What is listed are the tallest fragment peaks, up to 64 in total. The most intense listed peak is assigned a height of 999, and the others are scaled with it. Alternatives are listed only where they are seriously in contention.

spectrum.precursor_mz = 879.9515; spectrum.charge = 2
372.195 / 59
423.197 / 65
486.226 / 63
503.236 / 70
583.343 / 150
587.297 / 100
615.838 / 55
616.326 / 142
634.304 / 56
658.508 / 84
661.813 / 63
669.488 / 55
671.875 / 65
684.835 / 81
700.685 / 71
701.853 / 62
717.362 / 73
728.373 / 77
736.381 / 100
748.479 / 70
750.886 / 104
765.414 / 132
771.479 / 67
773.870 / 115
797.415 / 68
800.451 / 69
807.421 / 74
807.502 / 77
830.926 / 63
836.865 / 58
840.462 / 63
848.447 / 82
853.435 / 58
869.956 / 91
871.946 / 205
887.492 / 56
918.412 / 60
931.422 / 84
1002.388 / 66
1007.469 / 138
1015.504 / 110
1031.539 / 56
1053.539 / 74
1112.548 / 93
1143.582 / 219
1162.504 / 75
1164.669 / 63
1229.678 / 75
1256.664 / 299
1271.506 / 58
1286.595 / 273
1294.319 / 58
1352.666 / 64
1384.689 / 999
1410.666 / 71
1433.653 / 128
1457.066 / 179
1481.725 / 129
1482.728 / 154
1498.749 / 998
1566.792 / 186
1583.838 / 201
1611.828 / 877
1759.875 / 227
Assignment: VLIEQM(ox)REQIQNIE
Confidence in the match: secure, 99%
Modifications: oxidation on M6; Theoretical neutral mass: 1757.8982 Da; Mass error: -5.5 ppm; Matched intensity: 56%; Cleavages seen: 9 of 13
Matched peaks:
372.195 / 59 (?)
423.197 / 65 (?)
486.226 / 63 (y4-NH3)
503.236 / 70 (y4)
583.343 / 150 (b5)
587.297 / 100 (?)
615.838 / 55 (?)
616.326 / 142 (y5)
634.304 / 56 (?)
658.508 / 84 (?)
661.813 / 63 (?)
669.488 / 55 (?)
671.875 / 65 (?)
684.835 / 81 (?)
700.685 / 71 (?)
701.853 / 62 (?)
717.362 / 73 (?)
728.373 / 77 (?)
736.381 / 100 (?)
748.479 / 70 (?)
750.886 / 104 (?)
765.414 / 132 (?)
771.479 / 67 (?)
773.870 / 115 (y12 2+)
797.415 / 68 (b13-H2O 2+)
800.451 / 69 (?)
807.421 / 74 (?)
807.502 / 77 (?)
830.926 / 63 (?)
836.865 / 58 (?)
840.462 / 63 (?)
848.447 / 82 (?)
853.435 / 58 (?)
869.956 / 91 (?)
871.946 / 205 (?)
887.492 / 56 (?)
918.412 / 60 (?)
931.422 / 84 (?)
1002.388 / 66 (?)
1007.469 / 138 (?)
1015.504 / 110 (b8)
1031.539 / 56 (?)
1053.539 / 74 (?)
1112.548 / 93 (?)
1143.582 / 219 (b9)
1162.504 / 75 (?)
1164.669 / 63 (?)
1229.678 / 75 (?)
1256.664 / 299 (b10)
1271.506 / 58 (?)
1286.595 / 273 (y10-H2O)
1294.319 / 58 (?)
1352.666 / 64 (?)
1384.689 / 999 (b11)
1410.666 / 71 (?)
1433.653 / 128 (y11)
1457.066 / 179 (?)
1481.725 / 129 (b12-NH3)
1482.728 / 154 (y12-CH4SO)
1498.749 / 998 (b12)
1566.792 / 186 (?)
1583.838 / 201 (a13)
1611.828 / 877 (b13)
1759.875 / 227 (?)

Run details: Digestion was done with trypsin. Spectrometer: timsTOF Pro.